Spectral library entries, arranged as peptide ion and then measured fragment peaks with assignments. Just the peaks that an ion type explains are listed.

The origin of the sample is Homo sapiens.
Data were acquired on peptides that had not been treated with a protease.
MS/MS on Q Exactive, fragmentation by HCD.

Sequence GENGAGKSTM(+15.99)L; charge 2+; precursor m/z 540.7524
    84.045		151 "imm. E-H2O"
    84.081		439 "imm. K-NH3"
    86.097		1000 "imm. L/I"
    87.056		439 "imm. N"
    102.055		230 "imm. E"
    132.102		367 "y1+"
    159.076		712 "a2+"
    187.071		931 "b2+"
    215.139		169 "y2-CH4SO+"
    243.109		162 "internal-NGA"
    279.137		553 "y2+"
    283.103		125 "b3-H2O+"
    301.113		144 "b3+"
    508.753		236 "p-CH4SO++"
    595.312		120 "y5+"
    652.333		835 "y6+"
    723.368		340 "y7+"
    780.390		553 "y8+"
    802.366		125 "b9+"
    877.409		135 "y9-NH3+"
    894.434		422 "y9+"
Conf.: confident